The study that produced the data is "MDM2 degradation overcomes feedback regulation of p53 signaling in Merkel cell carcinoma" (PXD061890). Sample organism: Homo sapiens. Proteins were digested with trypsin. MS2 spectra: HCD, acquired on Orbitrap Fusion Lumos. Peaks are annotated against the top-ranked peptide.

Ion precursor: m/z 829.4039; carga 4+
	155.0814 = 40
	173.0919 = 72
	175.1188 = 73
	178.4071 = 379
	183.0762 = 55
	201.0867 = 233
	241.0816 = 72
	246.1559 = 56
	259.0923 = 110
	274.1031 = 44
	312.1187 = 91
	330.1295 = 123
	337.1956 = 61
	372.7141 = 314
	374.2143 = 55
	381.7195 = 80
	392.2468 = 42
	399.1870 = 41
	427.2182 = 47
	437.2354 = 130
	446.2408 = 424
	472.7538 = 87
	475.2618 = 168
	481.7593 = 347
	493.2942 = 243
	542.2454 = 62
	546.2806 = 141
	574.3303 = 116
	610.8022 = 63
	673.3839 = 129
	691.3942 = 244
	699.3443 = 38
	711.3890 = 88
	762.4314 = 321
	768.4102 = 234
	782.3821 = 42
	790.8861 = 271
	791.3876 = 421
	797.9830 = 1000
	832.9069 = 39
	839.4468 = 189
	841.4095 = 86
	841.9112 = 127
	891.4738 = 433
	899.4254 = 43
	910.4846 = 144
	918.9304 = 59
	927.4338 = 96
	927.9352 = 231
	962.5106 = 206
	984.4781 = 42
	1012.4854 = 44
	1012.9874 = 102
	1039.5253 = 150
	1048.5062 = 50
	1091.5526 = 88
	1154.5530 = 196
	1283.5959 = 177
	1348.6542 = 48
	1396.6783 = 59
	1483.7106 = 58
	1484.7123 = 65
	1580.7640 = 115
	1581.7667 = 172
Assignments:
  175.1188 y1 +R
  246.1559 y2 +A
  374.2143 y3 +Q
  475.2618 y4 +T
  574.3303 y5 +V
  711.3890 y6 +H
  768.4102 y7 +G
  839.4468 y8 +A
  910.4846 y9 +A
  1039.5253 y10 +E
  1154.5530 y11 +D
  1283.5959 y12 +E
  1396.6783 y13 +L
  1483.7106 y14 +S
  1580.7640 y15 +P
  790.8861 y15 2+
  841.4095 y16 2+ +T
  927.4338 y18 2+ +GD
  1012.4854 y20 2+ +GI
  392.2468 b1 +(+304.21)-S
  493.2942 b2 +T
  691.3942 b4 +PT
  762.4314 b5 +A
  891.4738 b6 +E
  962.5106 b7 +A
  1091.5526 b8 +E
  1348.6542 b11 +EAG
  673.3839 b4-H2O
  155.0814 internal-TA-H2O
  173.0919 internal-TA
  183.0762 internal-AE-H2O
  201.0867 internal-AE
  241.0816 internal-EE-H2O
  259.0923 internal-EE
  274.1031 internal-GDT
  312.1187 internal-EAE-H2O
  330.1295 internal-EAE
  399.1870 internal-PTAE
  427.2182 internal-PSLE
  542.2454 internal-PSLED
  791.3876 y15 2+ iso1
  841.9112 y16 2+ iso1
  1012.9874 y20 2+ iso1
  1484.7123 y14 iso1
  1581.7667 y15 iso1
Peptide matches:
#1 (+304.21)-STPTAEAEEAGIGDTPSLEDEAAGHVTQAR	99%
PTMs: a TMTpro tag on the N-terminus | Formula: C131[13C]7H221N37[15N]2O55 | Calculated mass: 3313.5871 Da | Mass error: -0.2 ppm | Backbone bonds with an ion: 26 of 29 | Neutral mass: 3313.586 Da | Order taken from the database: P3-T4, E9-A10, G13-D14